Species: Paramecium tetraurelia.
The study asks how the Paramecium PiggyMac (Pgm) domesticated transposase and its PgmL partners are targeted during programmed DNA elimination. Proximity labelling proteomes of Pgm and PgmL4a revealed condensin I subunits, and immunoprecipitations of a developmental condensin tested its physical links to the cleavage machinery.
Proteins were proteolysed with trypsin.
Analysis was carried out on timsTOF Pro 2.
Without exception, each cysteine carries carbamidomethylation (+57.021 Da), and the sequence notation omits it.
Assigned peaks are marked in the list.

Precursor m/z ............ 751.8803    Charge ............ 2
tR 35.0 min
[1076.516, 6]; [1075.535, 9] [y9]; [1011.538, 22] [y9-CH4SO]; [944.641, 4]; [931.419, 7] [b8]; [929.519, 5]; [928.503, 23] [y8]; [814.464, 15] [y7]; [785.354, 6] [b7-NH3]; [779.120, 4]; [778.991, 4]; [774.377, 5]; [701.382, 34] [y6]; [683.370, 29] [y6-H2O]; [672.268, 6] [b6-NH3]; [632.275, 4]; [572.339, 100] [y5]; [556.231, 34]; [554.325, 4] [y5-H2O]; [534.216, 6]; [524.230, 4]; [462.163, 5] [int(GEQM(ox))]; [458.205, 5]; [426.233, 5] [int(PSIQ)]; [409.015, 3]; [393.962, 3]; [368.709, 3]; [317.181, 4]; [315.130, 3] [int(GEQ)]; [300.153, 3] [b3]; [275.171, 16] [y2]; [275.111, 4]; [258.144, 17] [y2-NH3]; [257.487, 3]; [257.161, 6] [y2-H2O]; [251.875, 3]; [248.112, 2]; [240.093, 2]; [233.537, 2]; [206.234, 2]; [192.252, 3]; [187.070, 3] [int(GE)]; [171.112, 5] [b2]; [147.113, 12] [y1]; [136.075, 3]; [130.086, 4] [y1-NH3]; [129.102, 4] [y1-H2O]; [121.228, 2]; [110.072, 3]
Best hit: IGEQM(ox)NIEPSIQK, very strong
PTMs: oxidation on M5
Explained intensity: 73%
Bonds covered: 9 of 12
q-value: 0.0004
Protein match: PiggyBac transposable element-derived protein domain-containing protein (GSPATT00012475001, A0D1N4)
Location: 1063-1075